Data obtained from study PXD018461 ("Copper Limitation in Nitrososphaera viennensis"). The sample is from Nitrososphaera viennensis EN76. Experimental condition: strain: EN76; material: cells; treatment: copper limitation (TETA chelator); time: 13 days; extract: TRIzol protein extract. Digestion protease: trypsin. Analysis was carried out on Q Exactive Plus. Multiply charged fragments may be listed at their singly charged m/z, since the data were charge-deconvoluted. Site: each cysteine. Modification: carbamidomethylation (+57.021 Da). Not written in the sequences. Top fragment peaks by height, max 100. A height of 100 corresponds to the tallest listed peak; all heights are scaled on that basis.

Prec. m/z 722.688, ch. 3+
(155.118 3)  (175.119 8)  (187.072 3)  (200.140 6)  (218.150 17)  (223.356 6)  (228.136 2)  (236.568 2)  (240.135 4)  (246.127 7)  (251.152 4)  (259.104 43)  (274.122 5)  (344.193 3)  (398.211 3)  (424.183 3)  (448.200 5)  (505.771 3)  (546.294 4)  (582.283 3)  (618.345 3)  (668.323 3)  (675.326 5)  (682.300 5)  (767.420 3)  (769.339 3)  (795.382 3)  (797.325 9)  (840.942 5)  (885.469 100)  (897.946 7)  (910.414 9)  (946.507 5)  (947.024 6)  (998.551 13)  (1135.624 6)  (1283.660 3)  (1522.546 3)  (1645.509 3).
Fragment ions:
- y2+ +AK, 218.150
- y6+, 546.294
- y7+ +E, 675.326
- y9+ +PL, 885.469
- y10+ +I, 998.551
- y11+ +H, 1135.624
- y16++, 897.946
- b3+ +SGN, 259.104
- y2-H2O+, 200.140
- DA internal, 187.072
- NL internal, 228.136
- HI internal, 251.152
- YFH internal, 448.200
Potential peptides:
#1 SGNLDAYYFHIPLEAAADAK, 0.90
Molecular formula: C99H144N24O31
Monoisotopic mass: 2165.0429 Da
Intensity explained: 65%
Bond coverage: 8 of 19
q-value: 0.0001
Protein: Peptide/opine/nickel ABC uptake transporter, substrate-binding protein (NVIE_016160, A0A060HK31)
Position in protein: 73-92
Species: Nitrososphaera viennensis
Residues whose order the peaks leave open: S1-N3, D5-F9, P12-L13, A15-D18, A19-K20